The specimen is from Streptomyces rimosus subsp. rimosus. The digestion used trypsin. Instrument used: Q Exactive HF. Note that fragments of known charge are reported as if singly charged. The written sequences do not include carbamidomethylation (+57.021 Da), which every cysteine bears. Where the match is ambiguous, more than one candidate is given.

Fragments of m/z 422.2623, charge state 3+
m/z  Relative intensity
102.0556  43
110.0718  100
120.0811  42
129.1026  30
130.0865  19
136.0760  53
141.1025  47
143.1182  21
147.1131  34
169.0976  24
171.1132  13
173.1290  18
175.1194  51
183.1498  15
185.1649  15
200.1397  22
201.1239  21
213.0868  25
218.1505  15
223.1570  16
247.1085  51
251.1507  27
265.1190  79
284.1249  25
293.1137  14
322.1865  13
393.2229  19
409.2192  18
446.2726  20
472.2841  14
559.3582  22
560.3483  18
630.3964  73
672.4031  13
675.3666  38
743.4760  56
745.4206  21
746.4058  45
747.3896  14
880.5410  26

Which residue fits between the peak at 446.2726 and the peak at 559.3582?
A residue mass of 113.0841, that of leucine or isoleucine (L/I), matches the observed gap of 113.0856.

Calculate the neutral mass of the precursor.
1263.765 Da, the result of (m/z minus 1.00728) times 3.

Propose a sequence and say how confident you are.
LSALHLAISLAR
Certainty: 0.99

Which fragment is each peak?
  175.1194 y1
  446.2726 y4
  559.3582 y5
  630.3964 y6
  743.4760 y7
  880.5410 y8
  201.1239 b2
  173.1290 a2
  322.1865 ALH internal
  409.2192 SALH internal
  110.0718 imm H